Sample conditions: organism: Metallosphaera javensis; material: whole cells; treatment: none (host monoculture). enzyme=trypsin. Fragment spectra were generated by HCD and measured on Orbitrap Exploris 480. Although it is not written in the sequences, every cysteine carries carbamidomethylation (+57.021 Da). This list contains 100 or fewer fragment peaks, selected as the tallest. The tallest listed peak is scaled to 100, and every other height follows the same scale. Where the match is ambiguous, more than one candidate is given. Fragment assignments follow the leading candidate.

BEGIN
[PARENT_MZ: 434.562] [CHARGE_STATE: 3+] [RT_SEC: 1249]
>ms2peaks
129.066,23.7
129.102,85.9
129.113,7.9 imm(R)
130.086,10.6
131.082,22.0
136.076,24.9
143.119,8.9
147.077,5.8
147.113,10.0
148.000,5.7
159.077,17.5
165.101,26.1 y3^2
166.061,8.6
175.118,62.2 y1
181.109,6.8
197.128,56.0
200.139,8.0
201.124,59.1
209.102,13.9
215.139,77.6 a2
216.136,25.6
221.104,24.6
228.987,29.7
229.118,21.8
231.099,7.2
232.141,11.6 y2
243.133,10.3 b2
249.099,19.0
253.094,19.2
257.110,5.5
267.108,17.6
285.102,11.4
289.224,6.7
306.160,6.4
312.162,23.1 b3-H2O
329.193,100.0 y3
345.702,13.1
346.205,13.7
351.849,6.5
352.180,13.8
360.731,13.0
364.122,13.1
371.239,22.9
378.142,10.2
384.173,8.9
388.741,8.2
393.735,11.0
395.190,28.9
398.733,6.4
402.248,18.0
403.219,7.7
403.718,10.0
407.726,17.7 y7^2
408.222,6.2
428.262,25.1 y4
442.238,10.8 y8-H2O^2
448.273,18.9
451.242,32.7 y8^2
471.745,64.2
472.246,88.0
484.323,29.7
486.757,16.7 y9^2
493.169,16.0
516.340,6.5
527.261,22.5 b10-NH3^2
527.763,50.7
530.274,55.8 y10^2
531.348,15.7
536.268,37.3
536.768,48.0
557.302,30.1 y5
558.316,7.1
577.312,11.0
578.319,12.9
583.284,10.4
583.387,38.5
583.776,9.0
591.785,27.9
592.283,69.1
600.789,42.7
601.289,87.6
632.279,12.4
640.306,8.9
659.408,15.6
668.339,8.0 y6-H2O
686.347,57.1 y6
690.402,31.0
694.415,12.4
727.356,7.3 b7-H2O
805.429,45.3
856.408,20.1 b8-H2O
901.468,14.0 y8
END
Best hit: EISASKEEVPGR - 0.99
PTMs: none | Molecular formula: C54H92N16O21 | Theoretical neutral mass: 1300.6623 Da | Cleavages seen: 10 of 11 | Measured neutral mass: 1300.664 Da | Order not fixed by the main ion series: E1-I2